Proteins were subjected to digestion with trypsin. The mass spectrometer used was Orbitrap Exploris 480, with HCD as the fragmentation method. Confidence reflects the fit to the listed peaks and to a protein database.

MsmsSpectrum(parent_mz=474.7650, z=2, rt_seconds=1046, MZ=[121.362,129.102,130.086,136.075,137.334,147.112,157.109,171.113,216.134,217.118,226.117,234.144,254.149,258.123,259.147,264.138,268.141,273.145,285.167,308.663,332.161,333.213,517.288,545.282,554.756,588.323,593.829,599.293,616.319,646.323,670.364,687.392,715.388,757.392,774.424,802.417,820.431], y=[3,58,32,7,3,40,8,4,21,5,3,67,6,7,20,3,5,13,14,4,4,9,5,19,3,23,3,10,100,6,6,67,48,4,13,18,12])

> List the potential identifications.
#1 RQPYAVSK	almost certain, 99%

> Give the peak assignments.
y1-H2O 129.102
y1-NH3 130.086
imm(Y) 136.075
y1 147.112
int. AV 171.113
y2-H2O 216.134
y2-NH3 217.118
int. QP 226.117
y2 234.144
b4-H2O++ 264.138
b2-NH3 268.141
b4++ 273.145
b2 285.167
b5++ 308.663
int. PYA 332.161
y3 333.213
a4 517.288
b4 545.282
a5 588.323
b5-NH3 599.293
b5 616.319
a6 687.392
b6 715.388
a7 774.424
b7 802.417